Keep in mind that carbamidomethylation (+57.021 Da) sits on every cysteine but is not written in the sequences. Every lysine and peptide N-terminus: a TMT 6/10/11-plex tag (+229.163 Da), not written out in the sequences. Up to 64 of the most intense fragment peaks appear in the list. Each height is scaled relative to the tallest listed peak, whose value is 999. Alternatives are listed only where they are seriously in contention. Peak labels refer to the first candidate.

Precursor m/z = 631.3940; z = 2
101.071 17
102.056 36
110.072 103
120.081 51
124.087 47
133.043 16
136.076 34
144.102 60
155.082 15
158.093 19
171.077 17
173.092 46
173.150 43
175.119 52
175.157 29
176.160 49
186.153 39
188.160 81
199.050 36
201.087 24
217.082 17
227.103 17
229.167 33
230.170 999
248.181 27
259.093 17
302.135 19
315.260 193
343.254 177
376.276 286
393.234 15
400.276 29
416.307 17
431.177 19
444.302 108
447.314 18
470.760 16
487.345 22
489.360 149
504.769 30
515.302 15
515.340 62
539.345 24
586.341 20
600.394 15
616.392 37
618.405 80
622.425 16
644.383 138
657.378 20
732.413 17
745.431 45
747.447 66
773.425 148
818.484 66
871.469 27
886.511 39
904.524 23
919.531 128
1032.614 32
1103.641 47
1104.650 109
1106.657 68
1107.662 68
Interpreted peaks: y1+ = 376.28; y2+ = 489.36; y3+ = 618.41; y4+ = 747.45; y5+ = 818.48; y6+ = 919.53; b1+ = 343.25; b2+ = 444.30; b3+ = 515.34; b4+ = 644.38; b5+ = 773.43; b6+ = 886.51; y3-H2O+ = 600.39; a1+ = 315.26; a2+ = 416.31; a3+ = 487.35; a4+ = 616.39; a5+ = 745.43; internal TAE = 302.14; internal TAEE = 431.18; immonium E = 102.06; intact tag = 230.17
Sequence: ITAEELK [toss-up, 50%]; or LTAEELK [toss-up, 50%]

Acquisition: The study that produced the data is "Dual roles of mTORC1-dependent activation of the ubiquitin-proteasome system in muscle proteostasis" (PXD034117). The material is from Mus musculus. Sample details: material: skeletal muscle. The sample was digested using trypsin. Instrument of acquisition: Q Exactive HF.